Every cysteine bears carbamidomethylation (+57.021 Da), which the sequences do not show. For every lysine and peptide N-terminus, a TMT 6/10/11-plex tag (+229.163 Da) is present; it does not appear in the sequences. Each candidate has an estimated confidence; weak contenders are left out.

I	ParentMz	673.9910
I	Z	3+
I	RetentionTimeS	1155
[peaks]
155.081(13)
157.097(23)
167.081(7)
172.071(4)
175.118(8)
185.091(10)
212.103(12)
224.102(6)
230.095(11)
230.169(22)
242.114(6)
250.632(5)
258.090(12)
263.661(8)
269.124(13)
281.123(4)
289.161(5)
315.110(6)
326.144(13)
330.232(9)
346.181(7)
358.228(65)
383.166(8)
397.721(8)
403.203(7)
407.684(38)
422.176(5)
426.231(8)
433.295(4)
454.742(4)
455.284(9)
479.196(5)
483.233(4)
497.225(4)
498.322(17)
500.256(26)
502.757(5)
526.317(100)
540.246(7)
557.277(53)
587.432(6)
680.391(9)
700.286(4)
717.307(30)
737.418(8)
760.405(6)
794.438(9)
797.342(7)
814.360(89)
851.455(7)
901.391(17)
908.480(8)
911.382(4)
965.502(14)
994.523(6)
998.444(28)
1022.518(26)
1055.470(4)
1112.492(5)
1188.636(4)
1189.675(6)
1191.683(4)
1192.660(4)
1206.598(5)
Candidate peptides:
- QPAPGGGGGGGPSPCGPGGGGR (prob. 99%)
Modified residues: only the fixed ones
Molecular formula: C79[13C]4H131N28[15N]O28S
Theoretical neutral mass: 2018.9544 Da
Mass error: -1.6 ppm
Explained intensity: 89%
Bond coverage: 19 of 21
Taxon: Homo sapiens
Order not fixed by the main ion series: P4-G5
Fragment annotation: y1 at 175.118, y3 at 289.161, y4 at 346.181, y5 at 403.203, y6 at 500.256, y6(2+) at 250.632, y7 at 557.277, y8 at 717.307, y9 at 814.360, y9(2+) at 407.684, y10 at 901.391, y11 at 998.444, y12 at 1055.470, y13 at 1112.492, b1 at 358.228, b2 at 455.284, b3 at 526.317, b5 at 680.391, b6 at 737.418, b7 at 794.438, b8 at 851.455, b9 at 908.480, b10 at 965.502, b11 at 1022.518, b13 at 1206.598, y6-NH3 at 483.233, y7-NH3 at 540.246, y8-NH3 at 700.286, a1 at 330.232, a3 at 498.322, a11 at 994.523, internal PG at 155.081, internal PS-CO at 157.097, internal PS-H2O at 167.081, internal GGG at 172.071, internal PS at 185.091, internal PGG at 212.103, internal GPS-H2O at 224.102, internal PC-CO at 230.095, internal GPS at 242.114, internal PC at 258.090, internal PGGG at 269.124, internal PCG at 315.110, internal PGGGG at 326.144, internal PGGGGG at 383.166, whole tag at 230.169

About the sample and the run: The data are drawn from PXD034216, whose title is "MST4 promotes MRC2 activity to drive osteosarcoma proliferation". The sample was prepared from Homo sapiens. Enzyme: trypsin. Which instrument and fragmentation? Orbitrap Fusion and HCD.